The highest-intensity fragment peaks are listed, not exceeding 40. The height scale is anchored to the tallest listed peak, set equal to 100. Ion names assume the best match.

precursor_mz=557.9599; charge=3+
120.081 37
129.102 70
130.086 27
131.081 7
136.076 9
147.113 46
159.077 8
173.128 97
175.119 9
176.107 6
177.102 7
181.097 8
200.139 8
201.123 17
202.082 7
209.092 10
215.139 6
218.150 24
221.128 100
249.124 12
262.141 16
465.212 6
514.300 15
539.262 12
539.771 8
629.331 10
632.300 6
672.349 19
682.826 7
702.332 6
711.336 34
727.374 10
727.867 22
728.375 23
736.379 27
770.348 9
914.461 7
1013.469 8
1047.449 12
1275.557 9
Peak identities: y1 (147.113), y2 (218.150), y11++ (672.349), y12++ (736.379), b2 (201.123), b12++ (727.867), y1-H2O (129.102), y1-NH3 (130.086), y2-H2O (200.139), y12-H2O++ (727.374), a2 (173.128), b12++ 13C (728.375)
Candidate: SLQNEIERNEQIAK
Conf.: 0.90
PTMs: none; Error: -0.5 ppm; Matched intensity: 50%; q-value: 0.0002; Protein: Rad50/SbcC-type AAA domain-containing protein (Ferpe_1043, H9UCA7); Location: 360-373; Order not shown by the fragments: S1-L2, N4-I12

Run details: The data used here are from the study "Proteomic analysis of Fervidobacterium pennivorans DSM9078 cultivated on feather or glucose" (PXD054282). The analysed material came from Fervidobacterium pennivorans DSM 9078. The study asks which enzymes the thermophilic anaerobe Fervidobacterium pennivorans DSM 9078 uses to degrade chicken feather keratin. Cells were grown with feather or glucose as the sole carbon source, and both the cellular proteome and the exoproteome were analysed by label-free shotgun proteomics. Conditions of this sample: strain: DSM 9078; genome: CP003260. Proteolysis: trypsin. Analysis was carried out on Orbitrap Exploris 480.